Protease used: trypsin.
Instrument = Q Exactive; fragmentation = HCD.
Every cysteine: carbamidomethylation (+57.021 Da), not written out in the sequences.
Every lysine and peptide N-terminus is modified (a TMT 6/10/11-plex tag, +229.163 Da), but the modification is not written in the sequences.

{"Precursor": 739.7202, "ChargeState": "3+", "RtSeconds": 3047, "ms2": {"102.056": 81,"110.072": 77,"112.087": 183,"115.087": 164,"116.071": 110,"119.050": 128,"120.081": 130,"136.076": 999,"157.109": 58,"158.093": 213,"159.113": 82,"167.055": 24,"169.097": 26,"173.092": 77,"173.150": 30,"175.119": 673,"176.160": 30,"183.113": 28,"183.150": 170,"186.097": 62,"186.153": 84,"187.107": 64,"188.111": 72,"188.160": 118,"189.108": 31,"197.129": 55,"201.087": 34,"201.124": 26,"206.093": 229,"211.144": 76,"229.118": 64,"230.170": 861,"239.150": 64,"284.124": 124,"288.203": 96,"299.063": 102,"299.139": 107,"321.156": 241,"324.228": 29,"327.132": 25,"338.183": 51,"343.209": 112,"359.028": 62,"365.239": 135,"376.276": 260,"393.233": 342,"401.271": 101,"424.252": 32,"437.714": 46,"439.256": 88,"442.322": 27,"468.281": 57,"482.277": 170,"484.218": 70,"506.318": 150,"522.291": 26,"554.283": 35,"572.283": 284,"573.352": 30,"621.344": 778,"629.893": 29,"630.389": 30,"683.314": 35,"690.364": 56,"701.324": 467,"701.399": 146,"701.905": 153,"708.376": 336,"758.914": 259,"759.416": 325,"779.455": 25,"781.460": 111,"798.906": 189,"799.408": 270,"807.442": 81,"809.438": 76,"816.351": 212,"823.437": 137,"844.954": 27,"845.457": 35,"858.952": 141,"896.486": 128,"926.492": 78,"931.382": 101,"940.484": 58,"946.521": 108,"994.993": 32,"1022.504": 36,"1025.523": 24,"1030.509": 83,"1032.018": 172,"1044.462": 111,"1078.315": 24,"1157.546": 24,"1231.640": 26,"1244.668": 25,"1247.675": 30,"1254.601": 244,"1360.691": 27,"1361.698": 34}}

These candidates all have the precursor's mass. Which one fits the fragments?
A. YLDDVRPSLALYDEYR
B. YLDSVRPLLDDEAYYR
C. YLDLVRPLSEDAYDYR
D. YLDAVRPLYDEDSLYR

The answer is B.

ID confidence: very strong, 99%
Peaks accounted for: 175.119 [y1] | 338.183 [y2] | 572.283 [y4] | 701.324 [y5] | 816.351 [y6] | 931.382 [y7] | 1044.462 [y8] | 1157.546 [y9] | 1254.601 [y10] | 798.906 [y13 2+] | 393.233 [b1] | 506.318 [b2] | 621.344 [b3] | 708.376 [b4] | 807.442 [b5] | 482.277 [b6 2+] | 701.399 [b10 2+] | 758.914 [b11 2+] | 823.437 [b12 2+] | 858.952 [b13 2+] | 940.484 [b14 2+] | 157.109 [y1-H2O] | 158.093 [y1-NH3] | 321.156 [y2-NH3] | 484.218 [y3-NH3] | 683.314 [y5-H2O] | 690.364 [b4-H2O] | 946.521 [b6-NH3] | 522.291 [b7-NH3 2+] | 365.239 [a1] | 779.455 [a5] | 159.113 [internal-SV-CO] | 169.097 [internal-SV-H2O] | 173.092 [internal-EA-CO] | 183.150 [internal-PL-CO] | 187.107 [internal-SV] | 201.087 [internal-EA] | 201.124 [internal-LD-CO] | 211.144 [internal-PL] | 229.118 [internal-LD] | 299.139 [internal-YY-CO] | 324.228 [internal-PLL] | 327.132 [internal-YY] | 343.209 [internal-SVR] | 439.256 [internal-PLLD] | 554.283 [internal-PLLDD] | 102.056 [immonium E] | 112.087 [immonium R-NH3] | 136.076 [immonium Y] | 230.170 [cleaved tag] | 701.905 [b10 2+ M+1] | 759.416 [b11 2+ M+1] | 799.408 [y13 2+ M+1]